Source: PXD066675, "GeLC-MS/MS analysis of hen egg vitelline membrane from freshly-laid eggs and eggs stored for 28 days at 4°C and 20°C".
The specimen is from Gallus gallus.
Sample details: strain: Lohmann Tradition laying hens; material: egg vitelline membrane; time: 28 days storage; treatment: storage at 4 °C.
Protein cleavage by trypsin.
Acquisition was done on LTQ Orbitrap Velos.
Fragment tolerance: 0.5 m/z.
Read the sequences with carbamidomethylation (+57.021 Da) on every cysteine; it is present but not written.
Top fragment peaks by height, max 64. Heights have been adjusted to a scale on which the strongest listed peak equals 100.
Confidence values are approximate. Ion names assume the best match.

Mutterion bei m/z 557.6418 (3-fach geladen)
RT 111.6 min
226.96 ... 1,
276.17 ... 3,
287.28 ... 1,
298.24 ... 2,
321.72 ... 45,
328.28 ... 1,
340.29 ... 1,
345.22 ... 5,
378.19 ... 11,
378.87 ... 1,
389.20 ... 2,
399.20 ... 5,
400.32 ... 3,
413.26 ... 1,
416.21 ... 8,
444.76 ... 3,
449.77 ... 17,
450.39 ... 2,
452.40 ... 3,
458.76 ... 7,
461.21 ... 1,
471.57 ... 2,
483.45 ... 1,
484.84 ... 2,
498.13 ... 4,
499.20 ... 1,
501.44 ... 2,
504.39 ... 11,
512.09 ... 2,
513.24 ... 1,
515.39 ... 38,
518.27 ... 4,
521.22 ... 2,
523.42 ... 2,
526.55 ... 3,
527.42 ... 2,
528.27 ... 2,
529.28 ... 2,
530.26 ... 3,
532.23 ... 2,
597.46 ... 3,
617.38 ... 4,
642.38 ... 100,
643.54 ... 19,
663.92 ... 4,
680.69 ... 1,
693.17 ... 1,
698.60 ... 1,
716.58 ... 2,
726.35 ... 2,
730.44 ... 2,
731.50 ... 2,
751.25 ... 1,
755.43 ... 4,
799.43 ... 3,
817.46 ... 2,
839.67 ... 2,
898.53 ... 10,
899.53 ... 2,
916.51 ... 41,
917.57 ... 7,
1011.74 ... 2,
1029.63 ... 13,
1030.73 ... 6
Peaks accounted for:
y3 345.22
y4 416.21
y6 642.38
y6(2+) 321.72
y7 755.43
y7(2+) 378.19
b5 617.38
b7 817.46
b8 916.51
b8(2+) 458.76
b9 1029.63
b9(2+) 515.39
b12(2+) 663.92
b7-H2O 799.43
b8-H2O 898.53
b8-H2O(2+) 449.77
y6 13C 643.54
b8-H2O 13C 899.53
b8 13C 917.57
b9 13C 1030.73
Leading candidate: VADLW[Dioxidation]LSVIPEAGLR, 0.85 or other, 0.15
Elemental formula: C76H123N19O23
Precursor mass error: -0.2 ppm
Precursor neutral mass: 1669.904 Da
Order not fixed by the main ion series: V1-W5, L6-S7, P10-E11, G13-R15